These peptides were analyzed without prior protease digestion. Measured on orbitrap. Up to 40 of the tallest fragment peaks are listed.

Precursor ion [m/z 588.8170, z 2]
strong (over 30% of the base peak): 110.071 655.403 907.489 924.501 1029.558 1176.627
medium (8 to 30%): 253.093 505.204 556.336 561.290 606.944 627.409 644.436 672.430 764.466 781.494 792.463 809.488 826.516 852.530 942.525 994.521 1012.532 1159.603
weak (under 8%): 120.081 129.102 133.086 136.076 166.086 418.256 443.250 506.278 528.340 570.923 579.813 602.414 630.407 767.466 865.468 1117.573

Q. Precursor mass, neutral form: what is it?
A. In daltons, 1175.619, from (m/z − 1.00728) × 2.

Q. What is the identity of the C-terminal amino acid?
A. The residue is phenylalanine (F).

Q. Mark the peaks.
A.
1176.63  precursor
110.07  immonium H
655.40  b5-17
907.49  b7-17
781.49  a6
809.49  b6
644.44  a5
792.46  b6-17
253.09  int. HD
556.34  b4-17
672.43  b5
505.20  y4
994.52  b8-17
120.08  immonium F
506.28  b8^2+
166.09  y1
443.25  b3-17
579.81  precursor-18^2+

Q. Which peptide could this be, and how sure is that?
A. RRFLVHDSF - high